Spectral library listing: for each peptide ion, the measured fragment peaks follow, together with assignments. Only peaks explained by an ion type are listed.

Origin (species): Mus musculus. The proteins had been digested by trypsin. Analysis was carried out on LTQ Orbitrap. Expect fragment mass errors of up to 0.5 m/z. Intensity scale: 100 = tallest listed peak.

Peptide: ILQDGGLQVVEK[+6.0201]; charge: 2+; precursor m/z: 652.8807
227.16	6	b2
264.25	8	y2-H2O
282.24	10	y2
355.24	6	b3
381.33	16	y3
470.30	10	b4
480.36	18	y4
530.83	58	y10-H2O++
539.90	68	y10++
590.43	4	y5-H2O
596.36	11	y11++
608.47	16	y5
643.83	100	parent-H2O++
697.42	10	b7
778.38	11	y7
835.66	30	y8
836.46	4	y8 M+1
906.54	7	b9-H2O
924.39	12	b9
950.51	64	y9
951.60	5	y9 M+1
1060.57	6	y10-H2O
1061.54	9	y10-NH3
1078.74	36	y10
1079.56	4	y10 M+1
1134.67	5	b11-H2O
1152.71	6	b11
1153.59	3	b11 M+1
Reliability: 99%

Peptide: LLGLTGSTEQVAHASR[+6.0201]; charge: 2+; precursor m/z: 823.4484
268.28	9	y2
284.31	7	b3
339.26	19	y3
369.25	9	a4
458.25	4	y4-H2O
470.29	4	a5
476.33	52	y4
537.39	7	b6-H2O
547.31	75	y5
616.51	8	y12-H2O++
624.34	4	b7-H2O
625.45	40	y12++
646.44	29	y6
681.90	14	y13++
701.40	17	y14-H2O++
710.41	69	y14++
756.43	5	y7-H2O
767.17	14	y15++
774.44	41	y7
814.56	73	parent-H2O++
903.64	26	y8
982.59	5	b10-H2O
1000.62	7	b10
1004.58	37	y9
1005.67	4	y9 M+1
1091.65	29	y10
1092.66	5	y10 M+1
1099.53	13	b11
1130.52	4	y11-H2O
1148.53	100	y11
1149.61	18	y11 M+1
1231.64	6	y12-H2O
1249.64	75	y12
1250.65	14	y12 M+1
1289.67	6	b13-H2O
1307.67	36	b13
1308.78	7	b13 M+1
1378.67	20	b14
1379.71	6	b14 M+1
1419.66	12	y14
Reliability: 99%

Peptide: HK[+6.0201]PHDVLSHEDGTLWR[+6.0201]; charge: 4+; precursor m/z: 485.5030
181.08	7	y1
253.83	47	b4++
311.33	30	b5++
353.30	29	b9+++
360.88	28	b6++
367.27	32	y2
368.19	6	y2 M+1
369.24	7	b3
396.33	69	b10+++
434.81	100	b11+++
453.96	19	b12+++
460.92	28	b8++
480.30	10	y3
510.27	14	y8++
520.50	14	b9-H2O++
529.48	58	b9++
556.83	16	y14+++
601.62	27	y15+++ or y10-H2O++
610.27	20	y10++
638.45	32	y5
639.49	14	y5 M+1
660.05	25	y11++
717.59	36	y12++
753.39	42	y6
754.48	13	y6 M+1
882.40	15	y7
883.53	5	y7 M+1
Reliability: 99%

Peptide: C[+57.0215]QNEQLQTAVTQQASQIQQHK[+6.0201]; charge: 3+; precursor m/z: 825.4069
289.21	4	b2
403.16	3	b3
652.07	8	y11++
659.36	3	y5
736.93	7	y13++
787.61	26	y14++ or y6
851.63	18	y15++
874.62	7	y7
908.25	32	y16++
945.52	4	y8
972.26	38	y17++
1027.75	9	y18-H2O++
1036.63	24	y18++
1073.42	5	b9
1093.87	100	y19++
1161.75	3	b20++
1172.61	2	b10
1302.74	4	y11
Reliability: 99%

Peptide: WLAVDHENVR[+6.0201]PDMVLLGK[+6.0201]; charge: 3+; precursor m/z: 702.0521
272.23	11	a2
300.14	7	b2
371.36	7	b3
372.33	3	b3 M+1
602.57	62	y16+++
614.22	2	b10++
627.71	4	y11++
666.53	9	y6
667.37	3	y6 M+1
692.28	11	y12++
720.28	8	b12++
760.44	21	y13++
817.98	23	y14++
867.81	36	y15++
878.47	6	y8
879.66	2	y8 M+1
891.51	3	b15++
903.08	100	y16++
959.66	7	y17++
976.87	14	b17++
1064.78	2	b9
Reliability: 99%